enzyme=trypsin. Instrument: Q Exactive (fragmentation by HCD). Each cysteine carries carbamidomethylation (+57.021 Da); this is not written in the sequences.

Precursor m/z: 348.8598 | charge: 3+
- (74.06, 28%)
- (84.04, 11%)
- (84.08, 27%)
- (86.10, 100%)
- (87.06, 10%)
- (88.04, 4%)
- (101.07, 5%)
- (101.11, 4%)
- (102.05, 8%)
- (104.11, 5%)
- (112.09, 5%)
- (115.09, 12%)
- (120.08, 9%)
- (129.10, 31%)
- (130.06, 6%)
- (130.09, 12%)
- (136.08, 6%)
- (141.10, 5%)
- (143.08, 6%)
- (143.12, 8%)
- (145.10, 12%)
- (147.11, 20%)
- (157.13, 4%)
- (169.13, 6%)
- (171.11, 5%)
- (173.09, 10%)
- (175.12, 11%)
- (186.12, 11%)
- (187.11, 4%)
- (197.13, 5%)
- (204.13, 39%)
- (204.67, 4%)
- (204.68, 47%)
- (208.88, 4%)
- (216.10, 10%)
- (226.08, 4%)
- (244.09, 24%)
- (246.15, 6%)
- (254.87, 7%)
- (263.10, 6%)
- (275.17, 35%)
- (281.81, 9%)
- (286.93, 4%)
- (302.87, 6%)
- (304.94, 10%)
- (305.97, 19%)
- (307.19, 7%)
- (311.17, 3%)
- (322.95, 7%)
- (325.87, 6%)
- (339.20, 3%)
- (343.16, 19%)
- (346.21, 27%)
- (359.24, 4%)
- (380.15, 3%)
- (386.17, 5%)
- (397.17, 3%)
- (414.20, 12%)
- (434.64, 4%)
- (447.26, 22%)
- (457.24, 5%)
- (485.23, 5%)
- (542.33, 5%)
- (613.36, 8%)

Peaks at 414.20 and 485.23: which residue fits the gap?
The two peaks differ by 71.03; this matches alanine (A), residue mass 71.04.

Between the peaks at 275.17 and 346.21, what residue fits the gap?
Peak-to-peak difference 71.04; matches alanine (A), residue mass 71.04.

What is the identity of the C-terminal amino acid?
Lysine, K.

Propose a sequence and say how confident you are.
NEVAALTAAGK
Probability: 99%
Other possibilities: none found

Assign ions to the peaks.
74.06 → y1²⁺
84.04 → imm(E-H2O)
84.08 → imm(K-NH3)
86.10 → imm(L/I)
87.06 → a1
101.11 → imm(K)
102.05 → imm(E)
115.09 → int AA-CO
129.10 → y1-H2O
130.09 → y1-NH3
143.08 → int AA
143.12 → int VA-CO
145.10 → int TA-CO
147.11 → y1
171.11 → int VA
173.09 → int TA
186.12 → y2-H2O
187.11 → y2-NH3
204.13 → y2
216.10 → a2
226.08 → b2-H2O
244.09 → b2
275.17 → y3
307.19 → y7-H2O²⁺
343.16 → b3
346.21 → y4
397.17 → b4-NH3
414.20 → b4
447.26 → y5
457.24 → a5
485.23 → b5
542.33 → y6-H2O
613.36 → y7-H2O

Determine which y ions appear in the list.
y1, y2, y3, y4 and y5.

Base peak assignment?
Assignment for m/z 86.10: imm(L/I), i.e. the immonium ion of leucine or isoleucine.